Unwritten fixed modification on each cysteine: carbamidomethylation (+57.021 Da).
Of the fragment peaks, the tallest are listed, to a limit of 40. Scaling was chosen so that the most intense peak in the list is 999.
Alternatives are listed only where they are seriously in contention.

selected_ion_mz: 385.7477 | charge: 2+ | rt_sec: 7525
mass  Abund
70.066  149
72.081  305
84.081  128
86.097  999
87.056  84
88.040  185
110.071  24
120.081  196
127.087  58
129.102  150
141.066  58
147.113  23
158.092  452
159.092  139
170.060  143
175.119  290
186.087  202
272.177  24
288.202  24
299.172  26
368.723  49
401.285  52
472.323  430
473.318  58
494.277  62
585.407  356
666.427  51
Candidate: NALALLR
P(correct): 0.99
Theoretical neutral mass: 769.4810 Da | Precursor mass error: -0.2 ppm | Share of listed intensity explained: 62% | Source protein: Transcriptional regulator, LysR family (PP_2436, Q88K55) | Position in protein: 75-81 | Taxon: Pseudomonas putida | Measured neutral mass: 769.481 Da | Order not shown by the fragments: N1-A2
Ions assigned:
- 86.097: imm L/I
- 87.056: a1
- 158.092: a2
- 175.119: y1
- 186.087: b2
- 288.202: y2
- 299.172: b3
- 401.285: y3
- 472.323: y4
- 585.407: y5

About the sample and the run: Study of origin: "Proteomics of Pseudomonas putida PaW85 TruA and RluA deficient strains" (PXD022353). Sample: Pseudomonas putida KT2440. Experimental condition: strain: PaW85 (KT2440 isogenic); material: whole cells; genotype: truA deletion; medium: M9 glucose + casamino acids; time: mid-log phase. For digestion, trypsin was used. The instrument in this experiment was LTQ Orbitrap XL.